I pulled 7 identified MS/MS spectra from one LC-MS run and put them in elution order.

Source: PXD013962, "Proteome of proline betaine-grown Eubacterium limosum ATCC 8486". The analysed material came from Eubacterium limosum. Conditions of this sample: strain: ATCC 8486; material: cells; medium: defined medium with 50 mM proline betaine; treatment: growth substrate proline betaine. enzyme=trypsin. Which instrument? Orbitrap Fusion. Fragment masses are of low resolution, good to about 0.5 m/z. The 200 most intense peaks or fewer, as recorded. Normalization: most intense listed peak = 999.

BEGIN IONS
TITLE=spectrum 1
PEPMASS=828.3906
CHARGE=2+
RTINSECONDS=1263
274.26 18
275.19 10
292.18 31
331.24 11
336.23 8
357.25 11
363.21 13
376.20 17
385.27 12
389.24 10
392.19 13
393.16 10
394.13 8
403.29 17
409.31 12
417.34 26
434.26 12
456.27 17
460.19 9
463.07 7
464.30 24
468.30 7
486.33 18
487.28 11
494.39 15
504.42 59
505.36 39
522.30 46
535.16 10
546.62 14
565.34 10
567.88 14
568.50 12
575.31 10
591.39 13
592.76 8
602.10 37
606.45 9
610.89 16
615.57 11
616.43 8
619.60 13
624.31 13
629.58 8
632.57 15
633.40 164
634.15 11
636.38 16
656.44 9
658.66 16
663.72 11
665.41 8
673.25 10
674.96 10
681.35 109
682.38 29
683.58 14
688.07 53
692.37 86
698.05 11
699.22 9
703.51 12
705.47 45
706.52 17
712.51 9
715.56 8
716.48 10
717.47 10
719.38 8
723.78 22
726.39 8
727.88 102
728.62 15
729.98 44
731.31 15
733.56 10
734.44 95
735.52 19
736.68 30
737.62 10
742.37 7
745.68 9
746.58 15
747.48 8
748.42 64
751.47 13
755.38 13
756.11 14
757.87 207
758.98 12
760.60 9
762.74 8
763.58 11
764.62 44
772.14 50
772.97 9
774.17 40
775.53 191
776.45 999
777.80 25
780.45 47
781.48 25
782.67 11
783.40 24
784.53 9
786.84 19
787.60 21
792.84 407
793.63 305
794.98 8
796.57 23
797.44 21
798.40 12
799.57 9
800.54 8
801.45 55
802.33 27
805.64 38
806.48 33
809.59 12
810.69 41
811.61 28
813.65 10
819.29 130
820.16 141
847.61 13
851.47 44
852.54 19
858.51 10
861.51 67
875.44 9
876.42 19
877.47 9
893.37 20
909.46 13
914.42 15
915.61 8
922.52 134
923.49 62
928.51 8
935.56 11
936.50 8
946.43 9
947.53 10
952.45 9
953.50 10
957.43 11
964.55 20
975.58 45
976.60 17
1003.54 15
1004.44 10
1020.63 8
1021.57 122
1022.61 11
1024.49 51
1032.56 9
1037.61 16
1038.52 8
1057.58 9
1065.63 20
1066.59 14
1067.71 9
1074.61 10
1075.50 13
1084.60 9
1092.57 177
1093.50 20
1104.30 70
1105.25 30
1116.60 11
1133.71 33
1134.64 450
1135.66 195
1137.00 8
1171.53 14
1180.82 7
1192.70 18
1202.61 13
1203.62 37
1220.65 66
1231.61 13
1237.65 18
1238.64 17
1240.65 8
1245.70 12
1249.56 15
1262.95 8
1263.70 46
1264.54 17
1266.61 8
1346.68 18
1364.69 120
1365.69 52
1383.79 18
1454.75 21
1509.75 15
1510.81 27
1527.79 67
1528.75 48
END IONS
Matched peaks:
ion	m/z
y4	464.30
y6 +GC[Carbamidomethyl]	681.35
y7 +V	780.45
y8 +A	851.47
y9 +A	922.52
y11 +PD	1134.64
y12 +E	1263.70
y13 +T	1364.69
y14 +Y	1527.79
b4	522.30
b6 +PD	734.44
b9 +AAV	975.58
y14-NH3	1510.81
b4-H2O	504.42
parent-H2O++	819.29
y6 M+1	682.38
b6 M+1	735.52
y7 M+1	781.48
y8 M+1	852.54
y9 M+1	923.49
b9 M+1	976.60
y11 M+1	1135.66
y12 M+1	1264.54
y13 M+1	1365.69
y14 M+1	1528.75
Top candidate: KYTEPDAAVGC[Carbamidomethyl]GPYK (prob. 0.99)

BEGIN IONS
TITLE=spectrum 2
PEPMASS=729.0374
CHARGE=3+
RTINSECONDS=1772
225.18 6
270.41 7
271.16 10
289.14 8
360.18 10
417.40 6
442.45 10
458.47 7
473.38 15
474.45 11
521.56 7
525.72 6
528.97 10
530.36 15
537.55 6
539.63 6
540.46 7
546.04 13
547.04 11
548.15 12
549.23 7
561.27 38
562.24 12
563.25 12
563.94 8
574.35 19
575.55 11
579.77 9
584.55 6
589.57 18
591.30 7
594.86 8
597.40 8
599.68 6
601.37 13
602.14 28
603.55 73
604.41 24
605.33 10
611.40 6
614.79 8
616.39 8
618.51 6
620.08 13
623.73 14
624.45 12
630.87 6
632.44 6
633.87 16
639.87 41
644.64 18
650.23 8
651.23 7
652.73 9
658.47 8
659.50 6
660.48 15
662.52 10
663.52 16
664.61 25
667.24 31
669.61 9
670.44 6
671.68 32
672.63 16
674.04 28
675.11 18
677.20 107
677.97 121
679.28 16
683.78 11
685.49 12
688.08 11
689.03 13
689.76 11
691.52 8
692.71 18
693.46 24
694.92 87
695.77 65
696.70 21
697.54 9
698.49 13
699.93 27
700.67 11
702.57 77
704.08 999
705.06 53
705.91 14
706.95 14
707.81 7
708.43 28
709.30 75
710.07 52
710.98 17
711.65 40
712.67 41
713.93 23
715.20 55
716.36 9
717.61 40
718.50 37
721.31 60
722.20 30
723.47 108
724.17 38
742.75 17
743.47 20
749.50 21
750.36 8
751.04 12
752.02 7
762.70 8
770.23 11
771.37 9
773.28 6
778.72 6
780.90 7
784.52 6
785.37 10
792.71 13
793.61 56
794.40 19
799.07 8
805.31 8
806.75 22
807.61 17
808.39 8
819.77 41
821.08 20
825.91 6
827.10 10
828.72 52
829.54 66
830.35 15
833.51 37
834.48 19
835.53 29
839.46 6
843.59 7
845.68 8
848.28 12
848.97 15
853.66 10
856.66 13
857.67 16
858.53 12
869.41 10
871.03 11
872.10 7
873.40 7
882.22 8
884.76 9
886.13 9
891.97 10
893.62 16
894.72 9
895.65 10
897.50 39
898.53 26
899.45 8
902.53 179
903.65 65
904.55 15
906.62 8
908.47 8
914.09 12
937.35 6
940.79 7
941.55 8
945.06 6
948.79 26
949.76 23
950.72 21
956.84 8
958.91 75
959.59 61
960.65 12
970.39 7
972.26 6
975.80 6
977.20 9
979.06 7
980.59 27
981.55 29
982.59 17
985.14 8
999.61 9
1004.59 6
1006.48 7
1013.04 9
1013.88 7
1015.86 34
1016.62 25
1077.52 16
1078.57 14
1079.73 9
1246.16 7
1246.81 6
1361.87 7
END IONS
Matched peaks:
ion	m/z
y6	702.57
y7 +M	833.51
y8 +F	980.59
y12++	749.50
y18-H2O+++	704.08
b12++ or y17+++	677.20
parent-H2O+++	723.47
y7 M+1	834.48
Top candidate: GVILFASHDHQFMQTLANR (prob. 0.99)

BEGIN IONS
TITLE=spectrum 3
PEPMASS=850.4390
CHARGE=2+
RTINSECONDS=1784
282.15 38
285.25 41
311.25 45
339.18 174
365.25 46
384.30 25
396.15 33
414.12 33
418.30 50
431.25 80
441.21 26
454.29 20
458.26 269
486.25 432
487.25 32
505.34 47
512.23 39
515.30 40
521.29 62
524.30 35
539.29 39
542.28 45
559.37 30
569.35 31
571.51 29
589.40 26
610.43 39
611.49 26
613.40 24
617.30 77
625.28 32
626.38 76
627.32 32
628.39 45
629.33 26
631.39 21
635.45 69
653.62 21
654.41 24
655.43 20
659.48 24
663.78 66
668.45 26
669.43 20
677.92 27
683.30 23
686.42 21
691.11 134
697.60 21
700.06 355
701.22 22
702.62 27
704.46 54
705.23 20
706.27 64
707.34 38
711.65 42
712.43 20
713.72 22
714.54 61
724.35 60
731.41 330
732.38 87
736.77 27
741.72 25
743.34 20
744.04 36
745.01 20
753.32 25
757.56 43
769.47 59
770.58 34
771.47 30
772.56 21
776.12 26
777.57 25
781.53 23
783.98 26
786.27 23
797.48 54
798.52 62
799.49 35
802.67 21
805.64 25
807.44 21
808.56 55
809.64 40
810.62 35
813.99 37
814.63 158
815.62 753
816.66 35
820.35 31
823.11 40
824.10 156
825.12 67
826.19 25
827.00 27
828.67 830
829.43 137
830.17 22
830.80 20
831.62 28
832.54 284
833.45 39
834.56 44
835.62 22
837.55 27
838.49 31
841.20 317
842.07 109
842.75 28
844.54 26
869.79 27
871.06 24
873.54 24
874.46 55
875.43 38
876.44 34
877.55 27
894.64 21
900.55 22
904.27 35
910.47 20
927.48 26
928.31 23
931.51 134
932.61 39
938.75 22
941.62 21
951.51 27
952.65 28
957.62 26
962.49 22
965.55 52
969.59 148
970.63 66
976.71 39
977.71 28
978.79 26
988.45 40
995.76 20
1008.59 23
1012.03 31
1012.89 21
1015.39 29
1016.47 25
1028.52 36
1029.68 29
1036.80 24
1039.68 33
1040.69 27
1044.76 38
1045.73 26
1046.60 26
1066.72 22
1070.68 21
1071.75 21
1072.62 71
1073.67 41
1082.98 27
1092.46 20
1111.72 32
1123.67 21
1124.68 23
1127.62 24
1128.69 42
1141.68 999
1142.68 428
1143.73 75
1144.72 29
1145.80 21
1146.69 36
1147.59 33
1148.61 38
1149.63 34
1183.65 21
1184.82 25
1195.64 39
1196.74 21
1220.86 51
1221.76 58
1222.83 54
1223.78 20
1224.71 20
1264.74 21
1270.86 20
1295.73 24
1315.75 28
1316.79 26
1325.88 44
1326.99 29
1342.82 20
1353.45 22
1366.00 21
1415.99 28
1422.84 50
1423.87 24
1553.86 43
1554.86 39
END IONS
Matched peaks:
ion	m/z
y4	505.34
y6 +PE	731.41
y7 +L	844.54
y8 +S	931.51
y10 +PI	1141.68
y12++ +EK	700.06
b3 +WDE	431.25
b4 +K	559.37
b6 +PI	769.47
b8 +SL	969.59
b10 +PE	1195.64
b12 +NI	1422.84
b13 +M	1553.86
y10-H2O	1123.67
y10-NH3	1124.68
y12-H2O++	691.11
b4-NH3	542.28
b7-H2O	838.49
b8-H2O	951.51
a5	628.39
parent-H2O++	841.20
y6 M+1	732.38
b6 M+1	770.58
y8 M+1	932.61
b8 M+1	970.63
y10 M+1	1142.68
b10 M+1	1196.74
b12 M+1	1423.87
b13 M+1	1554.86
Top candidate: WDEKPISLPENIMK (prob. 0.99)

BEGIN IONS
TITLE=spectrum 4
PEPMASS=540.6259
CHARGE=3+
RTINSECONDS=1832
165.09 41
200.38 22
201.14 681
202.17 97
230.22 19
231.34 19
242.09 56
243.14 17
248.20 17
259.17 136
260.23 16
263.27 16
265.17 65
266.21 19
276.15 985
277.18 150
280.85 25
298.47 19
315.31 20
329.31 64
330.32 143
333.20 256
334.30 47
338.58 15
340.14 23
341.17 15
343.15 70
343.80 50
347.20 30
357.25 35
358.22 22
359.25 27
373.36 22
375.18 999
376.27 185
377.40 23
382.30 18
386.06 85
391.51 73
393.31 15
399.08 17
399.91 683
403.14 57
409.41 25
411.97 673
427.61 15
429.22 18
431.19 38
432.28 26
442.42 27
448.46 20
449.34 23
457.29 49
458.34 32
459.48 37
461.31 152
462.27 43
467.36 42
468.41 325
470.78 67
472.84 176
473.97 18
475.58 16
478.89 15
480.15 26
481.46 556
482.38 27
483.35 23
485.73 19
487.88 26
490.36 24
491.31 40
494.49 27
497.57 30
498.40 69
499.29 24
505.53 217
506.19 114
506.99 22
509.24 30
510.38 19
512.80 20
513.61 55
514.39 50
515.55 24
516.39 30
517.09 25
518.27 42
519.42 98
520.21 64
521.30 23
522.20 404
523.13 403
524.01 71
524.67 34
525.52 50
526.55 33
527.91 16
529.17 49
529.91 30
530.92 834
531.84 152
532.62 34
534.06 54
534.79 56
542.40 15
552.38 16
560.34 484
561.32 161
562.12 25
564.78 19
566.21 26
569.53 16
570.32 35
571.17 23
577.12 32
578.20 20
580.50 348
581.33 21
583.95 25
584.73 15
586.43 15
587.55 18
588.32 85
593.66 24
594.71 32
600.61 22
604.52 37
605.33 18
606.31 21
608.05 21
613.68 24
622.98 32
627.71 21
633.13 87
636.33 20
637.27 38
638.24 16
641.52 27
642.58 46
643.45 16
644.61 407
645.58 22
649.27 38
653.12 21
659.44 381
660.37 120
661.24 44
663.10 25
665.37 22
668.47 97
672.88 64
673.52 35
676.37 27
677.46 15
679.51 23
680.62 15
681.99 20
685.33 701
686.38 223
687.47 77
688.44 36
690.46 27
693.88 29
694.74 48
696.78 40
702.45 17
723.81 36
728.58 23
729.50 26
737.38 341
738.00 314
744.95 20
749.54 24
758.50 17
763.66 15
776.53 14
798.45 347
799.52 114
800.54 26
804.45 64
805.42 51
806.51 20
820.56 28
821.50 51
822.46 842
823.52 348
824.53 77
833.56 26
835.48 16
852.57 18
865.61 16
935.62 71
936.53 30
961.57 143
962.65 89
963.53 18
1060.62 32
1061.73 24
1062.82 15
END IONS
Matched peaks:
ion	m/z
y2 +EK	276.15
y3 +G	333.20
y4 +Q	461.31
y5 +V	560.34
y6 +V	659.44
y6++	330.32
y7 +Y	822.46
y7++	411.97
y8 +L	935.62
y8++	468.41
b3 +DLK	357.25
b6 +DNV	685.33
b7 +L	798.45
b7++	399.91
b8 +Y	961.57
b8++	481.46
b9 +V	1060.62
b9++	530.92
b10++ +V	580.50
b11++ +Q	644.61
b13++ +GE	737.38
y2-NH3	259.17
a2	201.14
y4 M+1	462.27
y5 M+1	561.32
y6 M+1	660.37
b6 M+1	686.38
b7 M+1	799.52
y7 M+1	823.52
y8 M+1	936.53
b8 M+1	962.65
b9 M+1	1061.73
Top candidate: DLKDNVLYVVQGEK (prob. 0.99)

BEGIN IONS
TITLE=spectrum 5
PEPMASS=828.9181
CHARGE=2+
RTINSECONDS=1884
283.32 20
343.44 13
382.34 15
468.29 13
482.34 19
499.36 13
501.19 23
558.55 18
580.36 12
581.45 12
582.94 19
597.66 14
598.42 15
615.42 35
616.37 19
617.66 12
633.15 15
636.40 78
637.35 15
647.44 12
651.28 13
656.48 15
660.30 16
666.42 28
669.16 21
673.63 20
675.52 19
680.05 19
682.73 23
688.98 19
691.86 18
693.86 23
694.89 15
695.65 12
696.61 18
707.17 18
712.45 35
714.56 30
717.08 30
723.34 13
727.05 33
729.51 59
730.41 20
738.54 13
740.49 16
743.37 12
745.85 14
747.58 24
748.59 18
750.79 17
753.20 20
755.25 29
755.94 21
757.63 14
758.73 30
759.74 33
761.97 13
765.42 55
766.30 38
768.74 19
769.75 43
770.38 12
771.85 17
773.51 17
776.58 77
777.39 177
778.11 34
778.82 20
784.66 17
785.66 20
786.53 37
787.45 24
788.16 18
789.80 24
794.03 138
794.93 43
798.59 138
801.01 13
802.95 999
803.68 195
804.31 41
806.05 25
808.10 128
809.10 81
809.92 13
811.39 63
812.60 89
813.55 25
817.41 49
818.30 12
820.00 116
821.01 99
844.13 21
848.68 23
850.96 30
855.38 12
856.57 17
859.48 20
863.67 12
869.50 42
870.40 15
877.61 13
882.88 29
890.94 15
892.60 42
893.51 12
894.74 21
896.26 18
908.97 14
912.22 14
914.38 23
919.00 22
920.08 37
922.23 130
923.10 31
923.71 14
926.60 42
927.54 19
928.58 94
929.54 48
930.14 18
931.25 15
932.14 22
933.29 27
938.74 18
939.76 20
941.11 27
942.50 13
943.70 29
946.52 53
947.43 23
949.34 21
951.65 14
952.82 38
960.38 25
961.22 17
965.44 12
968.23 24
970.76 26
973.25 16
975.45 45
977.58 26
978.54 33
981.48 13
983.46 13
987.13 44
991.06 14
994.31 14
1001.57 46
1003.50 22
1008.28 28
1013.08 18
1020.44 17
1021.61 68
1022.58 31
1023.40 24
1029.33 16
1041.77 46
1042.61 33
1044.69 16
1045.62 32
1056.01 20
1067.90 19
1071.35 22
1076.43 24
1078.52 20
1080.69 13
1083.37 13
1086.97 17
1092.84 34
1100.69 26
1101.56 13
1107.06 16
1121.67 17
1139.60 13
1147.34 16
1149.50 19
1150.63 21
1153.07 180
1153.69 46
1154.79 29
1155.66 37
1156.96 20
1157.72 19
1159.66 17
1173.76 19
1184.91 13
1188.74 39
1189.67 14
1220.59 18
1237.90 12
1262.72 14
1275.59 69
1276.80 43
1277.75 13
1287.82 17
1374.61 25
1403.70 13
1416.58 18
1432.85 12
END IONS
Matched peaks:
ion	m/z
y6	636.40
y7 +E	765.42
y8 +Y	928.58
y10 +FI	1188.74
b3 +NPA	283.32
b7	729.51
b8 +Y	892.60
b9 +E	1021.61
b7-NH3	712.45
b9-H2O	1003.50
b10-H2O	1100.69
parent-H2O++	820.00
y6 M+1	637.35
b7 M+1	730.41
b8 M+1	893.51
y8 M+1	929.54
b9 M+1	1022.58
b10-H2O M+1	1101.56
y10 M+1	1189.67
Top candidate: NPAVSFIYEPGSTFK (prob. 0.90)

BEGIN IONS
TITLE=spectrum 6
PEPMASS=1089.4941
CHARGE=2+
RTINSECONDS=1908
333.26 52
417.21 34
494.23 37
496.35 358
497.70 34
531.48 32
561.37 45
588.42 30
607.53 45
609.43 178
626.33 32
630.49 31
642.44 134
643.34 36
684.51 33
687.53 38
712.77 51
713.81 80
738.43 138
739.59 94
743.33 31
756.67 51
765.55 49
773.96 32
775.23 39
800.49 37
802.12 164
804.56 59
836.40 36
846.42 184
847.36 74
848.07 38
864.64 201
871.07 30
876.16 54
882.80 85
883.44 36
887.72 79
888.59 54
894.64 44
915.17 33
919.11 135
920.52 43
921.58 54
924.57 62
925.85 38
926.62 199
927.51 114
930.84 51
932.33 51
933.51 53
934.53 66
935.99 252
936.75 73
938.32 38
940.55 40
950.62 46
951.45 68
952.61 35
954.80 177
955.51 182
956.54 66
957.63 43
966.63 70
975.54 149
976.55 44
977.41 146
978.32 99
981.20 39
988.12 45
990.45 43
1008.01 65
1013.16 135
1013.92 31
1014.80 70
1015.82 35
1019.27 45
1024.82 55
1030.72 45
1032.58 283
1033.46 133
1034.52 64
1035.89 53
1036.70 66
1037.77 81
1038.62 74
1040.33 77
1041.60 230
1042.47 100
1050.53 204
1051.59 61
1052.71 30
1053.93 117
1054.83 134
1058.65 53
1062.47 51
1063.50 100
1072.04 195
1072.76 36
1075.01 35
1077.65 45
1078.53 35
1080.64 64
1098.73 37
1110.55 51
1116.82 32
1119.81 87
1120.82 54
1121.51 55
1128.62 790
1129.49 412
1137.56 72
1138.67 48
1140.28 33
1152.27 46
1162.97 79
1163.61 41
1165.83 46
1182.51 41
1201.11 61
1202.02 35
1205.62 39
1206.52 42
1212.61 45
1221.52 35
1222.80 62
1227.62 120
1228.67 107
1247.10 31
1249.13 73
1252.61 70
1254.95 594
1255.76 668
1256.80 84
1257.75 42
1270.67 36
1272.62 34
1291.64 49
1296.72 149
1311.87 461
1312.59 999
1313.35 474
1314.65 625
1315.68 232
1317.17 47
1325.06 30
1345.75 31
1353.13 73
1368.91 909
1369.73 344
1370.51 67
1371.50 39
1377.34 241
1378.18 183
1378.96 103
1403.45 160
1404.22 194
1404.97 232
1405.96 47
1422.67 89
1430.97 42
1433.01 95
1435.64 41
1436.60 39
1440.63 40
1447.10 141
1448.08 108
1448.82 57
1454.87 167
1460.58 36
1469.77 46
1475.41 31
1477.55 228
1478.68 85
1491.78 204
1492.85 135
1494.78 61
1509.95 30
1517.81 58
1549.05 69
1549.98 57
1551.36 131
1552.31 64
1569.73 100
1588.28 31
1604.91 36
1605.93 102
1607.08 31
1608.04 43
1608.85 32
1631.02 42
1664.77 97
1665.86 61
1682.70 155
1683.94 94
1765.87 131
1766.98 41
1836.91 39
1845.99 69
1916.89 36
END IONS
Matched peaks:
ion	m/z
y3 +ASR	333.26
y4 +Y	496.35
y5 +I	609.43
y6 +E	738.43
y8 +GM	926.62
y9 +D	1041.60
y10 +S	1128.62
y11 +V	1227.62
y12 +S	1314.65
y13 +Y	1477.55
y14 +Q	1605.93
y15 +C[Carbamidomethyl]	1765.87
y16 +A	1836.91
y16++	919.11
y17++ +L	975.54
b7	864.64
b8 +S	951.45
b9 +V	1050.53
b10 +S	1137.56
b11 +D	1252.61
b13 +GM	1440.63
b14 +E	1569.73
b15 +I	1682.70
b16 +Y	1845.99
b17 +A	1916.89
y10-H2O	1110.55
y12-H2O	1296.72
b6-NH3	684.51
b7-H2O	846.42
b8-H2O	933.51
b8-NH3	934.53
b9-H2O	1032.58
b12-H2O	1291.64
b13-H2O	1422.67
b15-H2O	1664.77
a7	836.40
y8 M+1	927.51
b8 M+1	952.61
b9-H2O M+1	1033.46
y9 M+1	1042.47
b9 M+1	1051.59
y10 M+1	1129.49
b10 M+1	1138.67
y11 M+1	1228.67
y12 M+1	1315.68
y13 M+1	1478.68
y14 M+1	1607.08
y15 M+1	1766.98
Top candidate: EVLAC[Carbamidomethyl]QYSVSDGMEIYASR (prob. 0.99)

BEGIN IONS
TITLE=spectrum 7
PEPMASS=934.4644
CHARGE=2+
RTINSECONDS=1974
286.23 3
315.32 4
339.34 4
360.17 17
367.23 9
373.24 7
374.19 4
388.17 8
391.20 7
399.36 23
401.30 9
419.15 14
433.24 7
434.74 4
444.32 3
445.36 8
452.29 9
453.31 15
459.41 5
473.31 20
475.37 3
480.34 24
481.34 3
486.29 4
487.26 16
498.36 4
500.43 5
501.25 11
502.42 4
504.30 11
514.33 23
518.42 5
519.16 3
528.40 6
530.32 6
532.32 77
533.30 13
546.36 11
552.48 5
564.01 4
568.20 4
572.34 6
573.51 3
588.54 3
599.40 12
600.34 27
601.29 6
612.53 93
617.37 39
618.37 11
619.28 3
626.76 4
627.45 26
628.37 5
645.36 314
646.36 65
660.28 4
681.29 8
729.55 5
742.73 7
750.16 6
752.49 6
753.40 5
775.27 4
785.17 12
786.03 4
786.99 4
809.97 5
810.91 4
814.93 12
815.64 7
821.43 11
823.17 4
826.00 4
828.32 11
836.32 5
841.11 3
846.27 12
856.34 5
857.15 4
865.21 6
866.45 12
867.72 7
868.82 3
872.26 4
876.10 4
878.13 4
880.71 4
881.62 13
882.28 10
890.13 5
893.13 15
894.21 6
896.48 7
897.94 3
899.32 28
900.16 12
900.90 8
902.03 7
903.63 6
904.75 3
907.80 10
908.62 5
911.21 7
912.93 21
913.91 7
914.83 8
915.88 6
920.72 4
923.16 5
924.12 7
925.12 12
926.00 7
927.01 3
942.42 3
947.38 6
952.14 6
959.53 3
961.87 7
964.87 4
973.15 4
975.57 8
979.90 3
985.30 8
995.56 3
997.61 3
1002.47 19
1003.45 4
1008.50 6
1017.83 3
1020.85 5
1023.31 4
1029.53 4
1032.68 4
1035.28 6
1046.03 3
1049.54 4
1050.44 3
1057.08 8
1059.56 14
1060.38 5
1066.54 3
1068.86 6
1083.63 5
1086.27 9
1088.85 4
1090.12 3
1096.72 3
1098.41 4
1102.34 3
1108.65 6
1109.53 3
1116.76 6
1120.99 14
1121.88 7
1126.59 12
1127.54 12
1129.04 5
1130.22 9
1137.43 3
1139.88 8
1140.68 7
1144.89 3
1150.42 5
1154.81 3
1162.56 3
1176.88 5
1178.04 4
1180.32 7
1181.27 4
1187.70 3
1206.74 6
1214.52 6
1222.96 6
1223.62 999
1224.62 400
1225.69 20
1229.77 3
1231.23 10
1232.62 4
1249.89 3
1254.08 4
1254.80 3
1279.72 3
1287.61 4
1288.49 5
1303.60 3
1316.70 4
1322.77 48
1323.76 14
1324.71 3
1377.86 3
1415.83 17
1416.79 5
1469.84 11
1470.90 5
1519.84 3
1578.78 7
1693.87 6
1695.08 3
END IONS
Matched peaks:
ion	m/z
y10	1223.62
y10++	612.53
y11 +V	1322.77
b4	399.36
b6 +FV	645.36
b6-H2O	627.45
a6	617.37
b6-H2O M+1	628.37
b6 M+1	646.36
y10 M+1	1224.62
y11 M+1	1323.76
Top candidate: ILGDFVPPYNAEVYDR (prob. 0.90)